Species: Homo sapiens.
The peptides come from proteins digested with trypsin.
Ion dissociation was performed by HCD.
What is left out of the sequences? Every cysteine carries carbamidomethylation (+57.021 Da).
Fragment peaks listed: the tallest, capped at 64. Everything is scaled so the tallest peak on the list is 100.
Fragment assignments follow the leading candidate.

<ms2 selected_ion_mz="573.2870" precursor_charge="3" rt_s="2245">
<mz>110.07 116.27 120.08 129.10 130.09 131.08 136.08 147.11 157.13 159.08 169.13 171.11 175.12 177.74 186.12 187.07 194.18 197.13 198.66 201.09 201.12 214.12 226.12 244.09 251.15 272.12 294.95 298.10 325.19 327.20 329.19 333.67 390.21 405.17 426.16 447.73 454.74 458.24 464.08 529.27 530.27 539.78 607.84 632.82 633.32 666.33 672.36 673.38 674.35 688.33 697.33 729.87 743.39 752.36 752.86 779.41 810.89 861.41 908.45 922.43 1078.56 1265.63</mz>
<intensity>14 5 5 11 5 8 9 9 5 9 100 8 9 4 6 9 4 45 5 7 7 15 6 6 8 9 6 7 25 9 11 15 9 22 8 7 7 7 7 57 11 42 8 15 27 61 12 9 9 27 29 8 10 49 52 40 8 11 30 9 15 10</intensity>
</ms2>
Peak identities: y1+ (175.12); y3+ (329.19); y4+ (458.24); y5+ (529.27); y6+ (666.33); y6++ (333.67); y7+ (779.41); y7++ (390.21); y8+ (908.45); y8++ (454.74); y10+ (1078.56); y10++ (539.78); y12++ (632.82); y13++ (697.33); y15++ (810.89); b2+ (197.13); b3+ (325.19); y13-H2O++ (688.33); y14-H2O++ (752.36); y14-NH3++ (752.86); b9-NH3+ (922.43); a2+ (169.13); internal EG-CO (159.08); internal GL (171.11); internal EG (187.07); internal AE (201.09); internal GEG (244.09); internal LH (251.15); imm. H (110.07)
Rank 1: PVQEGEGLELHAEGPR [99%]
Intensity explained: 71%; Source protein: Obscurin-like protein 1 (OBSL1, O75147); Protein's organism: Homo sapiens; Neutral mass: 1716.839 Da; Residues the ladder does not order: G5-E6, G7-L8, G14-P15